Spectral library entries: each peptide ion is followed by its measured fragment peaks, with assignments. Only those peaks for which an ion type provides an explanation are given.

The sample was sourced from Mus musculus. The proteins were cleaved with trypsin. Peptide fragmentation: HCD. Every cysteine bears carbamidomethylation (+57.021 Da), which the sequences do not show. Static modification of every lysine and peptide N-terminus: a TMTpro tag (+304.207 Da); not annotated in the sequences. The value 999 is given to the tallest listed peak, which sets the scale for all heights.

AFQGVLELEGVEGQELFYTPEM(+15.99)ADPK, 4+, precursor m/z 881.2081
(120.081 : 161) <imm F>
(136.076 : 114) <imm Y>
(186.087 : 42) <int. QG>
(215.139 : 39) <int. LE-CO>
(227.103 : 63) <int. PE>
(243.134 : 227) <int. LE>
(274.690 : 75) <y2 2+>
(286.140 : 48) <int. EGV>
(297.120 : 35) <int. EGQ-H2O>
(300.156 : 59) <int. LEG>
(315.130 : 82) <int. EGQ>
(374.138 : 67) <int. PEM(+15.99)>
(376.252 : 50) <b1>
(451.320 : 358) <y1>
(548.374 : 999) <y2>
(554.289 : 165) <y7 2+>
(560.202 : 169) <int. PEM(+15.99)AD>
(604.813 : 79) <y8 2+>
(651.378 : 81) <b3>
(663.401 : 132) <y3>
(708.400 : 239) <b4>
(734.441 : 74) <y4>
(779.474 : 39) <a5>
(807.469 : 455) <b5>
(920.553 : 242) <b6>
(1043.568 : 104) <y7-CH4SO>
(1049.596 : 310) <b7>
(1107.570 : 247) <y7>
(1162.679 : 85) <b8>
(1208.614 : 87) <y8>
(1291.722 : 120) <b9>
(1447.811 : 72) <b11>
Posterior probability: 99%

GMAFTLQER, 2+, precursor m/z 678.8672
(120.081 : 182) <imm F>
(158.092 : 238) <y1-NH3>
(175.119 : 999) <y1>
(287.136 : 122) <y2-NH3>
(304.162 : 81) <y2>
(305.215 : 80) <intact tag>
(320.160 : 44) <int. AFT>
(362.236 : 186) <b1>
(415.193 : 126) <y3-NH3>
(432.220 : 67) <y3>
(465.282 : 63) <a2>
(493.276 : 190) <b2>
(536.319 : 44) <a3>
(545.305 : 130) <y4>
(564.314 : 383) <b3>
(646.351 : 119) <y5>
(669.862 : 175) <p-H2O 2+>
(683.387 : 108) <a4>
(711.382 : 451) <b4>
(784.434 : 52) <a5>
(793.420 : 170) <y6>
(794.419 : 276) <b5-H2O>
(812.430 : 559) <b5>
(864.458 : 208) <y7>
(897.520 : 44) <a6>
(907.500 : 108) <b6-H2O>
(925.514 : 323) <b6>
(995.496 : 128) <y8>
(1053.573 : 167) <b7>
Posterior probability: 99%

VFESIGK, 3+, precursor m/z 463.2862
(120.081 : 137) <imm F>
(173.128 : 114) <int. SI-CO>
(201.123 : 12) <int. SI>
(226.164 : 14) <y1 2+>
(277.118 : 20) <int. FE>
(305.214 : 52) <intact tag>
(311.217 : 14) <y3 2+>
(376.288 : 48) <a1>
(404.283 : 300) <b1>
(451.320 : 120) <y1>
(508.341 : 999) <y2>
(523.357 : 16) <a2>
(551.352 : 222) <b2>
(621.426 : 55) <y3>
(652.399 : 31) <a3>
(680.394 : 306) <b3>
(708.458 : 39) <y4>
(739.431 : 47) <a4>
(749.415 : 392) <b4-H2O>
(767.426 : 410) <b4>
Posterior probability: 99%

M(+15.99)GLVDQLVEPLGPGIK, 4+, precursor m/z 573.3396
(155.081 : 154) <int. GP>
(183.149 : 162) <int. PL-CO>
(185.165 : 36) <int. LV-CO>
(211.144 : 70) <int. PL>
(212.103 : 68) <int. GPG>
(213.160 : 29) <int. LV>
(215.103 : 58) <int. VD>
(229.118 : 60) <int. VE>
(244.093 : 206) <int. DQ>
(268.166 : 148) <int. PLG>
(305.215 : 42) <intact tag>
(325.187 : 50) <int. LGPG>
(343.161 : 60) <int. VDQ>
(357.177 : 67) <int. DQL>
(359.743 : 315) <y4 2+>
(388.254 : 103) <y5 2+>
(397.208 : 32) <int. EPLG>
(422.240 : 50) <int. PLGPG>
(445.273 : 33) <b2-CH4SO>
(451.320 : 999) <y1>
(452.250 : 72) <b1>
(456.246 : 34) <int. LVDQ>
(493.322 : 286) <y7 2+>
(509.272 : 289) <b2>
(557.844 : 31) <y8 2+>
(558.358 : 60) <b3-CH4SO>
(564.405 : 200) <y2>
(594.360 : 54) <a3>
(621.426 : 289) <y3>
(622.356 : 517) <b3>
(657.424 : 44) <b4-CH4SO>
(718.478 : 286) <y4>
(721.424 : 365) <b4>
(772.454 : 49) <b5-CH4SO>
(775.500 : 250) <y5>
(836.452 : 139) <b5>
(900.511 : 38) <b6-CH4SO>
(964.510 : 295) <b6>
(985.637 : 120) <y7>
(1077.595 : 105) <b7>
(1176.664 : 75) <b8>
(1241.708 : 31) <b9-CH4SO>
(1305.706 : 110) <b9>
Posterior probability: 99%

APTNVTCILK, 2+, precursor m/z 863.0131
(305.214 : 306) <intact tag>
(348.256 : 199) <a1>
(376.251 : 999) <b1>
(451.320 : 560) <y1>
(564.404 : 274) <y2>
(660.398 : 49) <a4>
(675.394 : 83) <y9 2+>
(677.487 : 119) <y3>
(688.395 : 147) <b4>
(759.469 : 67) <a5>
(787.463 : 217) <b5>
(837.518 : 205) <y4>
(854.500 : 126) <p-NH3 2+>
(888.510 : 97) <b6>
(938.567 : 325) <y5>
(1037.635 : 84) <y6>
(1048.541 : 126) <b7>
(1151.679 : 86) <y7>
(1161.622 : 168) <b8>
(1274.714 : 260) <b9>
(1349.779 : 922) <y9>
Posterior probability: 99%

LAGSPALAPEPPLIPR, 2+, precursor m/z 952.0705
(169.097 : 67) <int. PA>
(175.119 : 156) <y1>
(255.145 : 60) <y2-NH3>
(272.171 : 191) <y2>
(305.214 : 253) <intact tag>
(390.304 : 145) <a1>
(418.298 : 305) <b1>
(421.282 : 96) <int. PPLI>
(489.336 : 132) <b2>
(546.357 : 101) <b3>
(605.395 : 80) <a4>
(633.389 : 279) <b4>
(675.416 : 60) <y6-NH3>
(692.445 : 999) <y6>
(801.480 : 144) <b6>
(914.562 : 224) <b7>
(918.540 : 358) <y8>
(985.597 : 353) <b8>
(989.576 : 152) <y9>
(1102.665 : 118) <y10>
(1211.697 : 243) <b10>
(1270.752 : 445) <y12>
(1357.781 : 94) <y13>
(1414.805 : 292) <y14>
(1485.845 : 365) <y15>
Posterior probability: 99%